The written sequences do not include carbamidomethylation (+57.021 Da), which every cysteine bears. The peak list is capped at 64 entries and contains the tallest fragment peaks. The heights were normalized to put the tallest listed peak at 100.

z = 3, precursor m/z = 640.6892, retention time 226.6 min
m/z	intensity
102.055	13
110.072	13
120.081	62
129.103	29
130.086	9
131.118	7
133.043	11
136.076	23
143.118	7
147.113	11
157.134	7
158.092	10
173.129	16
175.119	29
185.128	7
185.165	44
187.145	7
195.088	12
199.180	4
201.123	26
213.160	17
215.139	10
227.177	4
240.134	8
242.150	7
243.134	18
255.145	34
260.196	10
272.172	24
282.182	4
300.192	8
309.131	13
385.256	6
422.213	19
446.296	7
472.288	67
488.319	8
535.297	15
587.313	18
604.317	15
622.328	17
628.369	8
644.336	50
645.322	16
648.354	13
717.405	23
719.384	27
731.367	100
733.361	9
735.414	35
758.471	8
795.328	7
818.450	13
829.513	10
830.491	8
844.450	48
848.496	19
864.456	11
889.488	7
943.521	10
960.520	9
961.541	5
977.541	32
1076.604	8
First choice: GHNLISLLEVLSGDSLPR
Confidence in the match: firm, 99%
Next best: nothing close
Mods: none
Elemental formula: C84H142N24O27
Calculated monoisotopic mass: 1919.0476 Da
Mass error: -1.0 ppm
Explained intensity: 69%
Cleavages seen: 16 of 17
From protein: Plectin (PLEC, Q15149)
Residues: 210-227
Taxon: Homo sapiens
Observed mass: 1919.046 Da
Order not shown by the fragments: G1-H2
Explained peaks: y1 175.119, y2 272.172, y3 385.256, y4 472.288, y5 587.313, y6 644.336, y7 731.367, y8 844.450, y9 943.521, b2 195.088, b3 309.131, b4 422.213, b5 535.297, b6 622.328, b7 735.414, b8 848.496, b9 977.541, b10 1076.604, y1-NH3 158.092, y2-NH3 255.145, b6-H2O 604.317, b7-H2O 717.405, b8-H2O 830.491, b9-NH3 960.520, IS-CO internal 173.129, VL-CO internal 185.165, LI-CO internal 199.180, IS internal 201.123, VL internal 213.160, LE-CO internal 215.139, LI internal 227.177, LE internal 243.134, VLS-H2O internal 282.182, VLS internal 300.192, E immonium 102.055, H immonium 110.072

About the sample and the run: Sampled organism(s): Homo sapiens. The fragmentation method was HCD.